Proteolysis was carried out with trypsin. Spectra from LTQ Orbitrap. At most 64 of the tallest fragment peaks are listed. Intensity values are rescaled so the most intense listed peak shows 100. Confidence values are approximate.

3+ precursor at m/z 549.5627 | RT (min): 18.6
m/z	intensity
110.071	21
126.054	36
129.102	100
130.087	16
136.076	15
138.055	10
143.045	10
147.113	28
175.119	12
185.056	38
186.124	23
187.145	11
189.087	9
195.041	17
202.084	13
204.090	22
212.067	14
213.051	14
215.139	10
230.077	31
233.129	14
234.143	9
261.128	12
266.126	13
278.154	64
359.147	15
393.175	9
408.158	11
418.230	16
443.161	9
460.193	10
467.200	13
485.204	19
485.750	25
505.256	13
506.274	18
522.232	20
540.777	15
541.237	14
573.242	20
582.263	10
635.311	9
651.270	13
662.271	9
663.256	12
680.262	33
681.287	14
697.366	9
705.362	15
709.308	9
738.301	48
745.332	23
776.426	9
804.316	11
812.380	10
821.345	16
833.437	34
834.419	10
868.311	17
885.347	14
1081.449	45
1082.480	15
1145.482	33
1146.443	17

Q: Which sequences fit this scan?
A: {"DNSGKPYM(ox)SEEDMK": "99%"}

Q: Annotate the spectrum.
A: 129.102 = y1-H2O, 278.154 = y2, 738.301 = y6, 1081.449 = y9-CH4SO, 230.077 = b2, 147.113 = y1, 522.232 = y4, 485.204 = b5-NH3, 868.311 = y7-NH3, 130.087 = y1-NH3, 136.076 = immonium Y, 885.347 = y7, 212.067 = b2-H2O, 213.051 = b2-NH3, 651.270 = y5, 202.084 = a2, 261.128 = y2-NH3, 408.158 = internal-PYM(ox), 582.263 = b6-NH3, 709.308 = y12 2+, 393.175 = y3

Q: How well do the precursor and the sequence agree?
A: That is an error of +3.8 ppm, since the calculated m/z is 549.5606.

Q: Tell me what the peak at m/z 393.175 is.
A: Ion: y3. m/z: 393.175. Corresponds to the last 3 residues (DMK), charge 1+.

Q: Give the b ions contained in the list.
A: b2.

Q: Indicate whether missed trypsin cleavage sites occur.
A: Missed cleavages: none.